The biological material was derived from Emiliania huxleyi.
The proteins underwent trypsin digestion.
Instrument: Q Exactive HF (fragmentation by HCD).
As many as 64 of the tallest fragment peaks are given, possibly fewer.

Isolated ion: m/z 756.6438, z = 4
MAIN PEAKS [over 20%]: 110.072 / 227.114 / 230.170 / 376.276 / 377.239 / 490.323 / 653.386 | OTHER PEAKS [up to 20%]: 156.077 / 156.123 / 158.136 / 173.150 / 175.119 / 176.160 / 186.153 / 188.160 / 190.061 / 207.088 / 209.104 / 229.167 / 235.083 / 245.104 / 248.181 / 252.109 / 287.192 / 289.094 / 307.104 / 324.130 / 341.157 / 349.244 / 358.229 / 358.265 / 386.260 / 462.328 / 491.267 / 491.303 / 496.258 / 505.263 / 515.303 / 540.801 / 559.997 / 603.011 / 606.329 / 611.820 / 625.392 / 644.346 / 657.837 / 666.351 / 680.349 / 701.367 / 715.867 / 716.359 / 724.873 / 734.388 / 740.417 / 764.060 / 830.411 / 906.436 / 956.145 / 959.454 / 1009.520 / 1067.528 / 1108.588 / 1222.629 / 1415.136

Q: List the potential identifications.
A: [TMT6plex]-GVEEGEEEEEGK[TMT6plex]K[TMT6plex]GDGADDK[TMT6plex]
Confidence: 99%

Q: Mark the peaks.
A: 230.170 = tag ion | 287.192 = b1 | 358.265 = a2 | 376.276 = y1 | 386.260 = b2 | 491.303 = y2 | 515.303 = b3 | 559.997 = y10^3 | 603.011 = y11^3 | 606.329 = y3 | 644.346 = b4 | 701.367 = b5 | 734.388 = y5 | 764.060 = b15^3 | 830.411 = b6 | 906.436 = y7 | 959.454 = b7

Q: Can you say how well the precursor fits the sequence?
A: Error +2.3 ppm vs. calculated m/z 756.6420.